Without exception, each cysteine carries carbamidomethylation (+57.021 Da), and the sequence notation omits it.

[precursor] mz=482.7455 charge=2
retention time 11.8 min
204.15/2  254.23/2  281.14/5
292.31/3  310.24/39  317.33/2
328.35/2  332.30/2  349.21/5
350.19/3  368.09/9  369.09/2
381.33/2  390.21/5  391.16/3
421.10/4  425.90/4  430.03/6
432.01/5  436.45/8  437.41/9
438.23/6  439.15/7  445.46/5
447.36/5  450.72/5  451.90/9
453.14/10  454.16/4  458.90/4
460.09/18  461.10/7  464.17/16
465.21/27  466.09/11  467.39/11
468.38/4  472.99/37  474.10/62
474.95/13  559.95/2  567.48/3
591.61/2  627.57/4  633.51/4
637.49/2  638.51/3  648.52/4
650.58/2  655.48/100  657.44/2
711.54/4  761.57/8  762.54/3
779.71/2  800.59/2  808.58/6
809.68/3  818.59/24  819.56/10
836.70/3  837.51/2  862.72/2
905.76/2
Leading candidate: RPSANEYK
Confidence: fairly confident
Intensity explained: 44% | Measured neutral mass: 963.476 Da | Cleavage: one end was not made by the enzyme
Peak annotations: 254.23 b2 | 292.31 y2-H2O | 310.24 y2 | 474.10 p-H2O++ | 637.49 b6-H2O | 638.51 b6-NH3 | 655.48 b6 | 711.54 y6 | 808.58 y7 | 809.68 y7 iso1 | 818.59 b7 | 819.56 b7 iso1

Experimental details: The study's record names Mycoplasmoides genitalium G37 and Mycoplasma mycoides subsp. capri str. GM12. Stationary-phase cells grown in SP4 with maltose, PBS-washed, osmotically lysed, membranes pelleted at 36,000 x g; Rapigest, reduction/alkylation, trypsin/Lys-C digest, C18 cleanup; nanoLC C18 on Orbitrap Velos Pro, top-18 CID DDA. Digestion of the proteins employed trypsin. Spectrometer: LTQ Orbitrap Velos Pro. Fragment m/z values are accurate only to about 0.5.